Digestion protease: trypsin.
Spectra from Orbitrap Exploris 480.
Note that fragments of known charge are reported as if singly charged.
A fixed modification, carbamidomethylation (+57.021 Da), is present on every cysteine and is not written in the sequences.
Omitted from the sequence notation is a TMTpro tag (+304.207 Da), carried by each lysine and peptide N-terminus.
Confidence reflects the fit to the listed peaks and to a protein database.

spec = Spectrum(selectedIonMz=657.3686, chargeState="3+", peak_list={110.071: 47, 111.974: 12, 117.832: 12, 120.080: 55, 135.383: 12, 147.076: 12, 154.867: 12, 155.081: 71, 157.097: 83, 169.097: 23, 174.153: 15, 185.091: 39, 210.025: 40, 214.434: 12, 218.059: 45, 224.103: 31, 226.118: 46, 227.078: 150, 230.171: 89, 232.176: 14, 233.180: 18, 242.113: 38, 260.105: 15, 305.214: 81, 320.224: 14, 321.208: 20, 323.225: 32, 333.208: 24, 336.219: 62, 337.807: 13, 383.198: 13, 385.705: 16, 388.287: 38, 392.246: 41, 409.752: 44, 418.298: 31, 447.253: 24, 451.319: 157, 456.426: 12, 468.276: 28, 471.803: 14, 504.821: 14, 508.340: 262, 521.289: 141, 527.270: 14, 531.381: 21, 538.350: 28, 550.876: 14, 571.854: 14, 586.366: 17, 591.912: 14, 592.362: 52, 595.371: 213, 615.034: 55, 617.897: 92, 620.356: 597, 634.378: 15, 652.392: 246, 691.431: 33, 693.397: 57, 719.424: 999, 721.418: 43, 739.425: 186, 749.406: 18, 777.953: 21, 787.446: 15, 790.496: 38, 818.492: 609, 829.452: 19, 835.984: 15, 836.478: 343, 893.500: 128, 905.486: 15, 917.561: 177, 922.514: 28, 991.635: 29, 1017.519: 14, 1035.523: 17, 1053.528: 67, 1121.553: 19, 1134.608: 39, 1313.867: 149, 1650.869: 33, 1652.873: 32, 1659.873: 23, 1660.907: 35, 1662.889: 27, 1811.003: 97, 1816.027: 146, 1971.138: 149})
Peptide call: SEVVVVCGPSGSGK (0.99)
Formula: C72[13C]14H146N18[15N]4O27S; Cleavages seen: 13 of 13; Observed mass: 1969.084 Da
Peak labels:
155.081	int(GP)
157.097	int(PS-CO)
185.091	int(PS)
218.059	int(CG)
224.103	int(GPS-H2O)
242.113	int(GPS)
260.105	int(VC)
305.214	intact tag
392.246	b1
447.253	y7++
451.319	y1
508.340	y2
521.289	b2
527.270	y8++
592.362	a3
595.371	y3
620.356	b3
634.378	y4-H2O
652.392	y4
691.431	a4
719.424	b4
721.418	y5-H2O
739.425	y5
790.496	a5
818.492	b5
836.478	y6
893.500	y7
917.561	b6
1035.523	y8-H2O
1053.528	y8
1134.608	b8